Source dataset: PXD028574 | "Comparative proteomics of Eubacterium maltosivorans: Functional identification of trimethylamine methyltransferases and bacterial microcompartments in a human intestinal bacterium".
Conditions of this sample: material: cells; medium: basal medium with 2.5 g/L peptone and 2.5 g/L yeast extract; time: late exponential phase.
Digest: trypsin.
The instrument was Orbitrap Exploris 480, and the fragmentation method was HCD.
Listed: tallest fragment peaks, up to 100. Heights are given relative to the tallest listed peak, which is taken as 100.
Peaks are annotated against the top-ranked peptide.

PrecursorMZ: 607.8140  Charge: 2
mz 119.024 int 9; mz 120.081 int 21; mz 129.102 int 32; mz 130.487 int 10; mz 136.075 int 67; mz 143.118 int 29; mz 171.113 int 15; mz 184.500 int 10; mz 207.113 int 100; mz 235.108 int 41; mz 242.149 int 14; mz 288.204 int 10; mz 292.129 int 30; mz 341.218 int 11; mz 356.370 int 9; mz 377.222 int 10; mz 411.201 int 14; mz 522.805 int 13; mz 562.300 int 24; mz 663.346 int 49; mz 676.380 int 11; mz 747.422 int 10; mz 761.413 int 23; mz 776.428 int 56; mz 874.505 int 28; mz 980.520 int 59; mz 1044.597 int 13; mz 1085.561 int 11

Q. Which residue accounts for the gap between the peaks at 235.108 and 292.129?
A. The gap comes to 57.021. The residue that fits is glycine (G), residue mass 57.021.

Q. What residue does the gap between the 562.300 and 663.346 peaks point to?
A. That is a gap of 101.046, so it matches threonine (T) (residue mass 101.048).

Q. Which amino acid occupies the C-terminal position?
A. Lysine (K)

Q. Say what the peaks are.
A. 377.22 y3 +VMK, 562.30 y5 +GQ, 663.35 y6 +T, 776.43 y7 +L, 980.52 y9 +GF, 235.11 b2 +AY, 292.13 b3 +G, 129.10 y1-H2O, 207.11 a2, 120.08 Imm-F, 136.08 Imm-Y

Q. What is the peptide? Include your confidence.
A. AYGFLTGQVMK (very strong)

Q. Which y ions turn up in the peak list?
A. y3, y5, y6, y7 and y9.